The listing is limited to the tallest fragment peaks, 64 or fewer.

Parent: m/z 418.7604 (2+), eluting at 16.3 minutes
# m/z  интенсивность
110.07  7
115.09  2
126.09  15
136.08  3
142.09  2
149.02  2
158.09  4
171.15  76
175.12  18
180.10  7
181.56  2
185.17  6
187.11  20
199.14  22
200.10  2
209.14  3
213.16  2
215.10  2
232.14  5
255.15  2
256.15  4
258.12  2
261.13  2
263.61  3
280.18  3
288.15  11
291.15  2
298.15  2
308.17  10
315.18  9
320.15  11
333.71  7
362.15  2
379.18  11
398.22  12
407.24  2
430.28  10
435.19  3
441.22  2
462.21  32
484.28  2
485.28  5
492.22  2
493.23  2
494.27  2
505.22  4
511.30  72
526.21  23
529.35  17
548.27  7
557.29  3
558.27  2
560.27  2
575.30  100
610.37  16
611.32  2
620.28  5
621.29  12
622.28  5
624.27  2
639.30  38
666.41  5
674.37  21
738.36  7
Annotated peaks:
ion	m/z
H immonium	110.07
K(ac)-NH3 immonium	126.09
y1-NH3	158.09
y1	175.12
a2	280.18
b2-NH3	291.15
b2	308.17
y6++	333.71
b3	407.24
y4	430.28
y5	529.35
y6	666.41
Leading candidate: K[Acetyl]HVAALR (probable, 90%)
Chemical formula: C37H65N13O9
Monoisotopic mass: 835.5028 Da
Precursor error: +4.1 ppm
Matched intensity: 14%
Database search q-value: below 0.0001
Observed mass: 835.506 Da

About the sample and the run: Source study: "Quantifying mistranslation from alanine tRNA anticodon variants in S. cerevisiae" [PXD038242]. Species sampled: Saccharomyces cerevisiae. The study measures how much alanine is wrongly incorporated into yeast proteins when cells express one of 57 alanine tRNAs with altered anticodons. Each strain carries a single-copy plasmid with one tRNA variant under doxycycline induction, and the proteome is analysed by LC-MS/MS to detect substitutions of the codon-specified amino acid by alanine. The sample: material: cells; medium: medium lacking leucine and uracil. The protease used was trypsin. Setup: Orbitrap Eclipse, HCD.